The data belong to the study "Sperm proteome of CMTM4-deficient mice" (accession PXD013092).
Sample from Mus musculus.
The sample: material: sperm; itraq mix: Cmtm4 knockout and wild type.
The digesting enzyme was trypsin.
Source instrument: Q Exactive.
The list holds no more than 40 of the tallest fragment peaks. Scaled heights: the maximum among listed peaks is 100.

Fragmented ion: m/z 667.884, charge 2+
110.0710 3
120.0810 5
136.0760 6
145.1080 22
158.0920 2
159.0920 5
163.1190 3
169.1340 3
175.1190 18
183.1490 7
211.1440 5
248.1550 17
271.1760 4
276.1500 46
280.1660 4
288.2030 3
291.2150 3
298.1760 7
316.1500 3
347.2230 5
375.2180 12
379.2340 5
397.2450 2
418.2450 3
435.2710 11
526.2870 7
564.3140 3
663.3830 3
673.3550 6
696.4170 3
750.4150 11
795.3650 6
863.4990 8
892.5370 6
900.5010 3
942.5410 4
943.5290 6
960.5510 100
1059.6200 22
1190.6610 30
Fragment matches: 175.1190: y1 +R; 288.2030: y2 +I; 435.2710: y3 +F; 564.3140: y4 +E; 663.3830: y5 +V; 750.4150: y6 +S; 863.4990: y7 +L; 960.5510: y8 +P; 1059.6200: y9 +V; 276.1500: b1 +[iTRAQ4plex]-M; 375.2180: b2 +V; 900.5010: b7; 158.0920: y1-NH3; 271.1760: y2-NH3; 418.2450: y3-NH3; 942.5410: y8-H2O; 943.5290: y8-NH3; 248.1550: a1; 347.2230: a2; 183.1490: internal-PL-CO; 211.1440: internal-PL; 280.1660: internal-PLS-H2O; 298.1760: internal-PLS; 316.1500: internal-SVE; 397.2450: internal-VPLS; 526.2870: internal-PLSVE; 673.3550: internal-PLSVEF; 120.0810: immonium F; 145.1080: tag ion
Putative peptide: [iTRAQ4plex]-MVPLSVEFIR
How sure: 99%
Modified residues: an iTRAQ 4-plex tag on the N-terminus
Molecular formula: C59[13C]3H103N14[15N]O15S
Calculated monoisotopic mass: 1333.7550 Da
Bond coverage: 9 of 9
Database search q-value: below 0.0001
Measured neutral mass: 1333.753 Da